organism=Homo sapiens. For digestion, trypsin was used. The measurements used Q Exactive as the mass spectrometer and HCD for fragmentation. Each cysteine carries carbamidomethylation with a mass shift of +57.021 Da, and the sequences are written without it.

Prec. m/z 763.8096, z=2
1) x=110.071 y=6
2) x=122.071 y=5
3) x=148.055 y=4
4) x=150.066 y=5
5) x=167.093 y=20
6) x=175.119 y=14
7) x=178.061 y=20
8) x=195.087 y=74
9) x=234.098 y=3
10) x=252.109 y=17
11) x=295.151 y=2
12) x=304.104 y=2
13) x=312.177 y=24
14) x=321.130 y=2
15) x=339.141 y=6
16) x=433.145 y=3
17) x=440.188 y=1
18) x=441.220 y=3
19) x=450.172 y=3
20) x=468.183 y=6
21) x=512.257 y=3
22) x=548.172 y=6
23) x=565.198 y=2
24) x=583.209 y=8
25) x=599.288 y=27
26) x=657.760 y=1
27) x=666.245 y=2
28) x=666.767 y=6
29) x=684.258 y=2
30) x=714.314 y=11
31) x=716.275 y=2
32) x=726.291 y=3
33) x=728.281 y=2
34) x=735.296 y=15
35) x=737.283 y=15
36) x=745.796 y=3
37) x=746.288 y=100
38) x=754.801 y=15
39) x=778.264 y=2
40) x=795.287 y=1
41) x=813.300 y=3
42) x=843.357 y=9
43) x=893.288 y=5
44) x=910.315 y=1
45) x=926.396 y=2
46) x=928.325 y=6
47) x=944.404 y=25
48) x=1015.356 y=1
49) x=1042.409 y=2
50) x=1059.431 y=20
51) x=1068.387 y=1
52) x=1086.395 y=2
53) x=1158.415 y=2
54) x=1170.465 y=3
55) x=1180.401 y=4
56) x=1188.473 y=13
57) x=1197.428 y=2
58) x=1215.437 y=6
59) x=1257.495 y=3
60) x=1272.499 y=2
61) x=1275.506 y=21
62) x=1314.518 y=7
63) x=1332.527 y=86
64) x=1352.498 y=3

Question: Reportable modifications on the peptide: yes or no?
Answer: No, none.

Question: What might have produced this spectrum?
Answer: {"GHGSEDTEDSAEHR": 0.99}

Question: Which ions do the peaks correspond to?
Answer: 1332.527 is y12, 195.087 is b2, 599.288 is y5, 944.404 is y8, 312.177 is y2, 1275.506 is y11, 167.093 is a2, 1059.431 is y9, 252.109 is b3, 735.296 is y13^2+, 754.801 is precursor-H2O^2+, 175.119 is y1, 1188.473 is y10, 714.314 is y6, 843.357 is y7, 583.209 is b6, 1314.518 is y12-H2O, 468.183 is b5, 110.071 is H immonium, 928.325 is b9, 339.141 is b4, 666.767 is y12^2+, 1215.437 is b12, 450.172 is b5-H2O, 234.098 is b3-H2O, 512.257 is y4, 726.291 is y13-H2O^2+, 441.220 is y3, 1352.498 is b13, 813.300 is b8, 1257.495 is y11-H2O, 1170.465 is y10-H2O, 684.258 is b7, 321.130 is b4-H2O, 565.198 is b6-H2O, 1086.395 is b11, 1042.409 is y9-NH3, 666.245 is b7-H2O, 1197.428 is b12-H2O, 926.396 is y8-H2O, 295.151 is y2-NH3, 795.287 is b8-H2O, 1068.387 is b11-H2O, 440.188 is a5, 1015.356 is b10, 910.315 is b9-H2O, 657.760 is y12-H2O^2+